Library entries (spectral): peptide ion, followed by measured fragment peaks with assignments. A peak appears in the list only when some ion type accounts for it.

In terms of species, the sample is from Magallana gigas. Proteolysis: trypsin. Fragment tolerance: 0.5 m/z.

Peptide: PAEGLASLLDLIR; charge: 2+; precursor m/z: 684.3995
298.19	121	b(3)
355.24	111	b(4)
401.42	148	y(3)
440.29	200	a(5)
468.25	207	b(5)
516.30	298	y(4)
539.32	257	b(6)
629.38	413	y(5)
675.54	684	p-H2O(2+)
721.40	128	b(8)-H2O
739.38	156	b(8)
742.50	147	y(6)
829.53	649	y(7)
830.47	252	y(7) isotope
852.52	102	b(9)
900.51	999	y(8)
901.52	307	y(8) isotope
967.51	161	b(10)
1013.63	107	y(9)
1070.63	230	y(10)
1193.63	101	b(12)
1199.64	216	y(11)
Confidence: 99%